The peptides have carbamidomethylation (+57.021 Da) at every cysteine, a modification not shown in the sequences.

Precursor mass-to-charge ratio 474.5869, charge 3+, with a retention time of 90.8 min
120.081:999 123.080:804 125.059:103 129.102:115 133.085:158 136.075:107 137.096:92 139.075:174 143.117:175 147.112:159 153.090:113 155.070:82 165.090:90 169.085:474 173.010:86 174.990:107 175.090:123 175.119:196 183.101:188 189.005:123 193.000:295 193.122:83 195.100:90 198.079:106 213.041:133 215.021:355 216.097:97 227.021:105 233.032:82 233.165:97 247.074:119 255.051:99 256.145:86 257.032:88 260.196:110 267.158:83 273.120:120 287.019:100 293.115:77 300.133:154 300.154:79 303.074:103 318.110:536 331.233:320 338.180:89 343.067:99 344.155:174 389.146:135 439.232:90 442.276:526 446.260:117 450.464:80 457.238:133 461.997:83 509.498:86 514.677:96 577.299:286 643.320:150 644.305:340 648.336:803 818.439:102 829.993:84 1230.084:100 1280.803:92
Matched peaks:
147.112	y1+ +K
260.196	y2+ +L
331.233	y3+ +A
446.260	y4+ +D
577.299	y5+ +M
648.336	y6+ +A
818.439	y8+ +GI
216.097	b2+ +NT
273.120	b3+ +G
344.155	b4+ +A
457.238	b5+ +L
129.102	y1-H2O+
439.232	b5-H2O+
643.320	b7-H2O+
644.305	b7-NH3+
300.154	internal DAL
318.110	internal AMD
389.146	internal AMDA
120.081	immonium F
Candidate sequences:
1. NTGALFGIAMDALK, probability 99%
Mods: none
Monoisotopic mass: 1420.7384 Da
Precursor error: +0.3 ppm
Share of listed intensity explained: 42%
Bonds covered: 11 of 13
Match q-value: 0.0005
Protein match: Putative zinc metalloproteinase YIL108W (YIL108W, P40483)
Residues: 205-218
Observed mass: 1420.739 Da
Stretches of unproven order: N1-T2, G7-I8

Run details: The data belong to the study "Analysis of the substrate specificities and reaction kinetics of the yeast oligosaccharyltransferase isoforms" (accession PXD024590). Species: Saccharomyces cerevisiae. Recorded for this sample: strain: BY4742 derivative; material: purified oligosaccharyltransferase complex; genotype: OST3 complex only (ost6 deletion, OST3 overexpression, OST4-1D4 tag); extract: tryptic peptides, EndoH deglycosylated. Proteins were cut into peptides with trypsin. The measurements used Q Exactive as the mass spectrometer and HCD for fragmentation.